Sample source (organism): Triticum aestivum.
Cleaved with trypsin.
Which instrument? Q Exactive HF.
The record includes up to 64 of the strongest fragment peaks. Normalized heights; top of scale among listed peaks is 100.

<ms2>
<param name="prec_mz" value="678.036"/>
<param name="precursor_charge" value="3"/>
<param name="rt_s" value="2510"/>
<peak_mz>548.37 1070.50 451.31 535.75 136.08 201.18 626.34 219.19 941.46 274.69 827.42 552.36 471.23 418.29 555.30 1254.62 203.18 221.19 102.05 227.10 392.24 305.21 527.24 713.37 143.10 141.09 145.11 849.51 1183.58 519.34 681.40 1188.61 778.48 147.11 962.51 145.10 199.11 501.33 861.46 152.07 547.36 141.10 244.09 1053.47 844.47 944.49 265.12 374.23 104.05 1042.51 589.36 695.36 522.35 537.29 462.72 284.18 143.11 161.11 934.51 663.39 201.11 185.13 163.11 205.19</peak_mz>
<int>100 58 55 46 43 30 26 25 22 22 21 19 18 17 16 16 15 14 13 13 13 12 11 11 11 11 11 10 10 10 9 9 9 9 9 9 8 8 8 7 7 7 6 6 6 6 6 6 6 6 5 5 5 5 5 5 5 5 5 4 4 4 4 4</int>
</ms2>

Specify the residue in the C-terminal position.
Lysine (K).

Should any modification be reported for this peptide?
Yes: an iTRAQ 8-plex tag on the N-terminus and an iTRAQ 8-plex tag on K13.

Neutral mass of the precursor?
2031.086 Da, from (m/z − 1.00728) × 3.

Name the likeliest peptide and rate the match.
  [iTRAQ8plex]-SYASNNELAVMPK[iTRAQ8plex], firm, 99%

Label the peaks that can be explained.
{"451.31": "y1", "548.37": "y2", "274.69": "y2++", "778.48": "y4", "849.51": "y5", "392.24": "b1", "555.30": "b2", "626.34": "b3", "713.37": "b4", "827.42": "b5", "941.46": "b6", "1070.50": "b7", "1183.58": "b8", "1254.62": "b9", "537.29": "b2-H2O", "695.36": "b4-H2O", "1053.47": "b7-NH3", "1042.51": "a7", "185.13": "LA internal", "244.09": "NE internal", "102.05": "immonium E", "104.05": "immonium M", "136.08": "immonium Y", "305.21": "intact tag"}

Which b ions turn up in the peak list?
b1, b2, b3, b4, b5, b6, b7, b8 and b9.

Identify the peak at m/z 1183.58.
For m/z 1183.58, the assignment is b8: the first 8 residues (SYASNNEL), charge 1+.